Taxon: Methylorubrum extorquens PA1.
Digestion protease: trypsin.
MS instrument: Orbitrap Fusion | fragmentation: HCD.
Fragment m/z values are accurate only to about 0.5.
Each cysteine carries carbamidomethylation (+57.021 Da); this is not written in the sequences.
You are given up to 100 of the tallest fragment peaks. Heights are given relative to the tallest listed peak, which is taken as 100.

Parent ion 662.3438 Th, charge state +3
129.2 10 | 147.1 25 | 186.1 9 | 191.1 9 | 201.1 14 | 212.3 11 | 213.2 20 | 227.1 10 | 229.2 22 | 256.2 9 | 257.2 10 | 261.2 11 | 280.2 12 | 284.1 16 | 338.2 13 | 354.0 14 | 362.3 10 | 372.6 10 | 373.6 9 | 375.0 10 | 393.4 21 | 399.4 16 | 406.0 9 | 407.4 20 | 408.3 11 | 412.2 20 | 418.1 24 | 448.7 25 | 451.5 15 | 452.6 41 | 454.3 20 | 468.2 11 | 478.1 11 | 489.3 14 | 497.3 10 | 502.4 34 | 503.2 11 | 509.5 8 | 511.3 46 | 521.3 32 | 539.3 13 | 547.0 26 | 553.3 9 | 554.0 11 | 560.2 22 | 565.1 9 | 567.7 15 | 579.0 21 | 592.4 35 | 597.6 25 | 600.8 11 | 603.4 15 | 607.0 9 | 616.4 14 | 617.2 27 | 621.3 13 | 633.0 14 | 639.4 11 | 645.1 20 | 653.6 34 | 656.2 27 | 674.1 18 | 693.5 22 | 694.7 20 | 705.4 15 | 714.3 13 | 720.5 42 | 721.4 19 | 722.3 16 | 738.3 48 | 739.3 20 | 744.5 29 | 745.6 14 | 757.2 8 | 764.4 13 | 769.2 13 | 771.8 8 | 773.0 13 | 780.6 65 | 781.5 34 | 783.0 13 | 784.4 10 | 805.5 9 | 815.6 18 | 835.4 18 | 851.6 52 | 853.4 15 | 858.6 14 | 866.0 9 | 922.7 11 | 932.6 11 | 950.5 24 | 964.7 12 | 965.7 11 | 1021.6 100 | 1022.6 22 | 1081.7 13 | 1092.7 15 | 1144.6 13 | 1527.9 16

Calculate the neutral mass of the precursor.
Mass (neutral) 1984.010 Da, computed as (m/z − 1.00728) × 3.

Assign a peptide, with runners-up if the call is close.
#1 DIWHSVPDALASTANFLK	near certain

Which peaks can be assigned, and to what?
1021.6 = b9+ | 780.6 = y7+ | 851.6 = y8+ | 738.3 = b6+ | 511.3 = b9++ | 720.5 = b6-H2O+ | 592.4 = y5+ | 781.5 = y7+ isotope | 502.4 = b9-H2O++ | 521.3 = y4+ | 147.1 = y1+ | 950.5 = b8+ | 229.2 = b2+ | 693.5 = y6+ | 1022.6 = b9+ isotope | 407.4 = y3+ | 739.3 = b6+ isotope | 721.4 = b6-H2O+ isotope | 835.4 = b7+ | 674.1 = y13++ | 603.4 = b11++ | 201.1 = a2+ | 621.3 = b5-H2O+ | 964.7 = y9+ | 639.4 = b5+ | 932.6 = b8-H2O+ | 129.2 = y1-H2O+

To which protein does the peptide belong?
Lytic murein transglycosylase (KEC54_16970, A0AAX3WBG3), residues 216 to 233 (other genes whose proteins hold it: 1).